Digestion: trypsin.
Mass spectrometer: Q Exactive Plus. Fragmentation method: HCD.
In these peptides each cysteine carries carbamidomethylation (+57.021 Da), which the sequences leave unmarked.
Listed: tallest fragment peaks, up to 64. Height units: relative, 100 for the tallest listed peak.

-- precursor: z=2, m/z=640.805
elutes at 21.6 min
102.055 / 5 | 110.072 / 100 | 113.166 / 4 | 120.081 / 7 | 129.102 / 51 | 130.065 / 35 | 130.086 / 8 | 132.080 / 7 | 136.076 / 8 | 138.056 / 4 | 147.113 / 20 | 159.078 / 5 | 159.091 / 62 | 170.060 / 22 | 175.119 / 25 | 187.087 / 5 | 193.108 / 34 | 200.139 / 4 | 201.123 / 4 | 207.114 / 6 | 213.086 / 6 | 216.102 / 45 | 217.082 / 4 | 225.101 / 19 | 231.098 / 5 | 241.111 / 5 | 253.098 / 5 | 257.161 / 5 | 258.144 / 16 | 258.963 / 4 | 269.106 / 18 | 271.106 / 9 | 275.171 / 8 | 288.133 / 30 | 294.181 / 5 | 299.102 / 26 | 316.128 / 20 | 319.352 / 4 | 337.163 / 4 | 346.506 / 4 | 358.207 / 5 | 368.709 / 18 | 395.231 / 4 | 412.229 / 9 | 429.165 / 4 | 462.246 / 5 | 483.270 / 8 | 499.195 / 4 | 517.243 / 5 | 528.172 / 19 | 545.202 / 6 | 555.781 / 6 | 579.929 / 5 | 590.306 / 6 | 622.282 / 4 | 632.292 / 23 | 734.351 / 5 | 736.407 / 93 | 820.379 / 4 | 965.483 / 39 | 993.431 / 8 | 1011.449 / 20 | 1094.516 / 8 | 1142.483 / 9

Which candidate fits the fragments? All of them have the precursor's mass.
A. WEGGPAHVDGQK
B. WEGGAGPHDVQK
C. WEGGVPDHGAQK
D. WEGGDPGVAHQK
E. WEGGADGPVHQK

Which one? D, WEGGDPGVAHQK.

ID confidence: 0.99
Peak identities:
147.11: y1
275.17: y2
412.23: y3
483.27: y4
736.41: y7
368.71: y7 2+
965.48: y10
1094.52: y11
316.13: b2
545.20: b5
129.10: y1-H2O
130.09: y1-NH3
257.16: y2-H2O
258.14: y2-NH3
288.13: a2
632.29: p-NH3 2+
213.09: int DP
337.16: int AHQ
462.25: int PGVAH
590.31: int PGVAHQ
102.06: imm(E)
110.07: imm(H)
159.09: imm(W)